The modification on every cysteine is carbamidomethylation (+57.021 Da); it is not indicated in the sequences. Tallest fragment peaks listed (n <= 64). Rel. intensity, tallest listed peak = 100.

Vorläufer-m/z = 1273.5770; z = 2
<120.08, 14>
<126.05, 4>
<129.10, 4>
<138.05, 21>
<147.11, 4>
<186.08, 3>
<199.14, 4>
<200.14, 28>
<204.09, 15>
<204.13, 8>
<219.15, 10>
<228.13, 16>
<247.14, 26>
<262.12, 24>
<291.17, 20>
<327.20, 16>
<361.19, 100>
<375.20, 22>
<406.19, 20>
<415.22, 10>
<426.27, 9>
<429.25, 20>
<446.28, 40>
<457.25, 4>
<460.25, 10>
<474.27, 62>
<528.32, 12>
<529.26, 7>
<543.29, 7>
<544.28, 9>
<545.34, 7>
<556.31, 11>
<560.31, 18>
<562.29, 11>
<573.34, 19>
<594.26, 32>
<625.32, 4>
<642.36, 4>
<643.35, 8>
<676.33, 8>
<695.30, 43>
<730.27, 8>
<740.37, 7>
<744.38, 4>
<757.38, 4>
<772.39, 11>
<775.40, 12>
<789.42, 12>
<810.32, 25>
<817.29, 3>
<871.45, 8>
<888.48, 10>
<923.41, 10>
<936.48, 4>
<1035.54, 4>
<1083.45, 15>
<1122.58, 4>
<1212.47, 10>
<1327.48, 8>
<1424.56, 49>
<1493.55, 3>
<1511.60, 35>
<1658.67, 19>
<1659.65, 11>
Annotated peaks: y1 (147.11); y2 (204.13); y3 (291.17); y4 (406.19); y6 (594.26); y7 (695.30); y8 (810.32); y9 (923.41); y10 (1083.45); y11 (1212.47); y13 (1424.56); y14 (1511.60); y15 (1658.67); b2 (247.14); b3 (361.19); b4 (474.27); b5 (573.34); b7 (775.40); b8 (888.48); b9 (1035.54); b10 (1122.58); y1-H2O (129.10); b4-NH3 (457.25); b5-NH3 (556.31); b6-H2O (642.36); b6-NH3 (643.35); b7-H2O (757.38); b8-NH3 (871.45); a2 (219.15); a4 (446.28); a5 (545.34); int(NI-CO) (200.14); int(NI) (228.13); int(FN) (262.12); int(NIV) (327.20); int(FNI) (375.20); int(PDECLD) (730.27); imm. F (120.08)
Leading candidate: VFNIVSDLFSPDECLDTGMDSGK
Estimated confidence: near certain
PTMs: only the fixed ones
Calculated mass: 2545.1353 Da
Precursor error: +1.6 ppm
Backbone bonds with an ion: 18 of 22
Protein match: Fibrous sheath-interacting protein 2 (FSIP2, Q5CZC0)
Stretches of unproven order: V1-F2, S6-D7, P11-D12, G18-M19

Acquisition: Sampled organism(s): Homo sapiens. Sample details: material: ejaculated spermatozoa. Peptides were produced with trypsin as the protease. Fragmented using HCD.